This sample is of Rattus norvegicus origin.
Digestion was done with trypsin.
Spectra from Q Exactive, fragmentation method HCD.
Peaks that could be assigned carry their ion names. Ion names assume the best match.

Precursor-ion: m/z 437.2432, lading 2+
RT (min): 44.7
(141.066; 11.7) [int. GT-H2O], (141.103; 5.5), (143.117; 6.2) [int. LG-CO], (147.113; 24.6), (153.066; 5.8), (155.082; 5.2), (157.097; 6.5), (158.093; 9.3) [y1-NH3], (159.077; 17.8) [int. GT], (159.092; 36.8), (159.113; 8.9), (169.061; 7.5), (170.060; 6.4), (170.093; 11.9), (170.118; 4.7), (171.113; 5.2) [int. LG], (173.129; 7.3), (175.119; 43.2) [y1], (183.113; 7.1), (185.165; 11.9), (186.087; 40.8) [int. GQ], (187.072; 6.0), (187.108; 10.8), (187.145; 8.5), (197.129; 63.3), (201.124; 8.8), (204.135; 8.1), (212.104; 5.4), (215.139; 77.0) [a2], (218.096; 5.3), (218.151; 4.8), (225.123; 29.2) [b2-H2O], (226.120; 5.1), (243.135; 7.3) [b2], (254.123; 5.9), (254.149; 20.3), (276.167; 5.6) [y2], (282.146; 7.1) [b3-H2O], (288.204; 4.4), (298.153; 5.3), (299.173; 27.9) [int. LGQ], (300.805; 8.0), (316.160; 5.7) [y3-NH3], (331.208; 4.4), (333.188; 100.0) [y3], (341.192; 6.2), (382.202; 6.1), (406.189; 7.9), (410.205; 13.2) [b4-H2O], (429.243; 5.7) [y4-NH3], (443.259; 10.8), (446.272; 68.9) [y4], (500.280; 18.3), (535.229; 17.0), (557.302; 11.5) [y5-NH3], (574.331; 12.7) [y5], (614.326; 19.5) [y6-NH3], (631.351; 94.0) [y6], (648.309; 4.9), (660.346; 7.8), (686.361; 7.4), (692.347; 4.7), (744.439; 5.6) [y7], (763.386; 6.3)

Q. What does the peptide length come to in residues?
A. 8 residues.

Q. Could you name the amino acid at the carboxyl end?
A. Arginine, i.e. R.

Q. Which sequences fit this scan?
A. ELGQIGTR
Assignment confidence: 99%

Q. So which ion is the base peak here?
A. You are looking at y3 at m/z 333.188, which corresponds to the last 3 residues (GTR), charge 1+.

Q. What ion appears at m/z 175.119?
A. m/z 175.119 represents y1, namely the last residue (R), charge 1+.

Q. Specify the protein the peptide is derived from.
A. Lipid droplet-regulating VLDL assembly factor AUP1 (Aup1, A1L134), residues 251 to 258 (shared; other genes: 1).

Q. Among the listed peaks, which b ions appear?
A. b2.